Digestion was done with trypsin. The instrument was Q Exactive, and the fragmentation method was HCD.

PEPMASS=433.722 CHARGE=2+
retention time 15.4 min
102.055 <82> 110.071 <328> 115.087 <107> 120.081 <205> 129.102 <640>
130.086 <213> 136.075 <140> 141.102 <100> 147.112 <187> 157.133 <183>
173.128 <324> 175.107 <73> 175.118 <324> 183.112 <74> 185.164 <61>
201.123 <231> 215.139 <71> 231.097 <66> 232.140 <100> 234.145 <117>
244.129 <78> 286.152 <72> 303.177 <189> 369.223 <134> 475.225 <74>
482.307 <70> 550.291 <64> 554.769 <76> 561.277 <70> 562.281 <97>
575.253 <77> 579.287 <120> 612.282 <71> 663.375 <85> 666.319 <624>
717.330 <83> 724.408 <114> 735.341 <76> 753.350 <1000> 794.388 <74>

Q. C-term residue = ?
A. Arginine, symbol R.

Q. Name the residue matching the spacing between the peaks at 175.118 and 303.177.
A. The distance between the peaks is 128.059, which fits the residue mass of glutamine (Q), 128.059.

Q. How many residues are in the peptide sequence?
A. 7 residues in total.

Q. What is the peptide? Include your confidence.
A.
  ISSFEQR (confidence 95%)

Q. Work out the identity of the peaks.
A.
- 102.055: imm E
- 120.081: imm F
- 173.128: a2
- 175.118: y1
- 183.112: b2-H2O
- 201.123: b2
- 286.152: y2-NH3
- 303.177: y2
- 561.277: y4-H2O
- 579.287: y4
- 666.319: y5
- 735.341: y6-H2O
- 753.350: y6

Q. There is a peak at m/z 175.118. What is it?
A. m/z 175.118, ion y1, the last residue (R), charge 1+.

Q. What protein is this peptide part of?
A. Myopalladin (MYPN, Q86TC9), residues 905 to 911.